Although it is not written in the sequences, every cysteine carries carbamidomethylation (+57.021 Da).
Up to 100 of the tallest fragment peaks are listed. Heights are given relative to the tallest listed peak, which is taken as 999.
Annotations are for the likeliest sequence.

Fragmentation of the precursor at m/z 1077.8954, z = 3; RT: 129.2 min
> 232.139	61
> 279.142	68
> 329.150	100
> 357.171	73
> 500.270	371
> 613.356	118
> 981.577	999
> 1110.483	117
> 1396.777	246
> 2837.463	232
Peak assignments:
232.139	y2
500.270	b5
613.356	b6
981.577	y10
1396.777	y15
Rank 1: LATDVIPNYSFGCVNAITGASVPAQGLLGLGR
Posterior probability: 60%
Other contenders: n/a

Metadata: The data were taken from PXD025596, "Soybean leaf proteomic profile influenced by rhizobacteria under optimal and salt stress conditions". The sample originates from Glycine max. Soybean seeds were inoculated with the rhizobacteria Rhizobium sp. SL42, Hydrogenophaga sp. SL48, or both, with or without Bradyrhizobium japonicum, and grown under optimal or 150 mM NaCl conditions. Leaf proteomes were compared between inoculated and control plants to study growth promotion and salt stress responses. Recorded for this sample: material: leaf; setting: growth chamber, vermiculite; time: 28 days after planting. Protein digestion was performed with trypsin. The mass spectrometer was Q Exactive HF.